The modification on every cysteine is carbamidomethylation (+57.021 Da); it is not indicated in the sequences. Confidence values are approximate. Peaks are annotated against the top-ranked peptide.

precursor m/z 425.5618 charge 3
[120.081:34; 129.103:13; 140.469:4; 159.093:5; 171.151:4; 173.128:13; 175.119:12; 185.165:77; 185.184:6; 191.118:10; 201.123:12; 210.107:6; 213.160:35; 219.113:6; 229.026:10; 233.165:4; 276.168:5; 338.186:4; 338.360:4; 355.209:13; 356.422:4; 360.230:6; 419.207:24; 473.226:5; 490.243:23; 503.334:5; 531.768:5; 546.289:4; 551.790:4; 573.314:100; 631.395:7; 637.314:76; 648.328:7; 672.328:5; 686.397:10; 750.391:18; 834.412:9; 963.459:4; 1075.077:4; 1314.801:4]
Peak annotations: 159.093: immonium W, 175.119: y1, 185.165: a2, 213.160: b2, 276.168: y2, 473.226: y7-H2O++, 531.768: y8++, 648.328: y5, 834.412: y6, 963.459: y7
Call: LVVEWDKETR
Est. probability: 99%
Modified residues: none
Calculated monoisotopic mass: 1273.6667 Da
Precursor mass error: -2.4 ppm
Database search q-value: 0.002
Protein: Ubiquitin carboxyl-terminal hydrolase 31 (USP31, Q70CQ4)
Location: 556-565
Observed mass: 1273.664 Da
Order taken from the database: L1-V2, D6-E8

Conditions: The biological material was derived from Homo sapiens. The sample: material: frontal cortex; clinical group: Alzheimer's disease. Protease used: trypsin. Acquisition details: instrument Orbitrap Eclipse, fragmentation HCD.